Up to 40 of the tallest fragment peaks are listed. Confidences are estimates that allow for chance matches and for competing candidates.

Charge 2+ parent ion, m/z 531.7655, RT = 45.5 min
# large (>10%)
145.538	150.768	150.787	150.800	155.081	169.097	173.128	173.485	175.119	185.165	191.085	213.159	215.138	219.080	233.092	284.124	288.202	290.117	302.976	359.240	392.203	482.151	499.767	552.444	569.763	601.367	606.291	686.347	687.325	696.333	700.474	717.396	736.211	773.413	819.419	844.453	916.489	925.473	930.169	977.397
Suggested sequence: M[Oxidation]AAGDEILAR
Confidence in the match: 98%
PTMs: oxidation on M1; Formula: C43H75N13O16S; Monoisotopic mass: 1061.5175 Da; Precursor error: -1.0 ppm; Bond coverage: 5 of 9; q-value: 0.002; Protein match: Fumarylacetoacetase-like C-terminal domain-containing protein (CHLRE_12g549450v5, A0A2K3D692); Neutral mass: 1061.516 Da; Order not fixed by the main ion series: M1-A2, G4-D5, E6-I7, L8-A9
Fragment matches:
155.08: b2-CH4SO
175.12: y1
191.09: a2
219.08: b2
290.12: b3
359.24: y3
499.77: prec-CH4SO++
601.37: y5
773.41: y7
844.45: y8

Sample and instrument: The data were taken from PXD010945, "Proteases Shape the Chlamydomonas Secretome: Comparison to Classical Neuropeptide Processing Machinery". Sample organism: Chlamydomonas reinhardtii. The sample: material: soluble secretome of mating gametes; extract: SDS-PAGE gel slice, tryptic digest. Protease used: trypsin. These spectra were measured on Orbitrap Fusion.